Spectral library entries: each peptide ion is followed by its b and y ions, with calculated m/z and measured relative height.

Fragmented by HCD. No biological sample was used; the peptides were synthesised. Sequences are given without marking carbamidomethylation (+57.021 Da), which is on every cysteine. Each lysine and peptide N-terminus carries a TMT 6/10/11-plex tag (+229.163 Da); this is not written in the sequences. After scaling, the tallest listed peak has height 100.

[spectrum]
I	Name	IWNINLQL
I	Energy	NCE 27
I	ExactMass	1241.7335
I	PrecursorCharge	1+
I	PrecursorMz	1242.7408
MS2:
983.588;100 b6
1111.646;88 b7
756.461;86 b4
870.503;73 b5
643.377;57 b3
343.254;32 b1
529.334;32 b2
900.494;10 y7
260.160;2 y2
487.287;2 y4

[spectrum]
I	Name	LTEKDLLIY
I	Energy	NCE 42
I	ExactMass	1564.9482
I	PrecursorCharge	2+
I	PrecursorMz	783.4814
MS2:
523.318;100 b5(2+)
579.860;32 b6(2+)
636.402;17 b7(2+)
343.254;8 b1
573.345;6 b3
1045.629;5 b5
444.302;4 b2
692.944;3 b8(2+)
465.805;2 b4(2+)
1158.714;1 b6

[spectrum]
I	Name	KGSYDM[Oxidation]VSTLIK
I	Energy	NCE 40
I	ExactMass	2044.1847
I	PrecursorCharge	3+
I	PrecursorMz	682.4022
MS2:
505.290;100 b5(2+)
376.276;35 y1
489.360;26 y2
790.524;18 y5
602.444;14 y3
703.492;13 y4
1009.572;12 b5
578.807;10 b6(2+)
352.249;6 y4(2+)
366.244;6 b3(2+)
447.776;4 b4(2+)
889.592;4 y6
587.428;3 b1
671.857;3 b8(2+)
294.218;2 b1(2+)
628.341;2 b7(2+)
731.482;2 b3
894.545;2 b4
322.728;1 b2(2+)
644.450;1 b2

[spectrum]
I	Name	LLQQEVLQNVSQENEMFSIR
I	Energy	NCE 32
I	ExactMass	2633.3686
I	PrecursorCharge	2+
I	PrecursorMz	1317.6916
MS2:
940.567;100 b6
343.254;93 b1
841.498;93 b5
456.338;82 b2
584.397;82 b3
1053.651;61 b7
1240.563;54 y10
712.456;50 b4
175.119;46 y1
1181.709;43 b8
896.429;39 y7
653.344;29 y5
1394.820;29 b10
375.235;25 y3
1295.752;25 b9
1453.674;25 y12
1581.733;21 y13
522.303;18 y4
1025.472;18 y8
1153.531;14 y9
1339.631;14 y11
288.203;11 y2
782.387;11 y6
1694.817;11 y14
1793.885;7 y15

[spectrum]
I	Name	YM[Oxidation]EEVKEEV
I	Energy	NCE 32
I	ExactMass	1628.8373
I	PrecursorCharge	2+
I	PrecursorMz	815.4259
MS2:
756.886;100 b8(2+)
393.234;82 b1
692.365;55 b7(2+)
733.429;47 y4
832.498;42 y5
627.844;38 b6(2+)
798.354;34 b4
961.540;28 y6
1090.583;19 y7
897.423;17 b5
1237.618;17 y8
540.269;15 b2
669.312;15 b3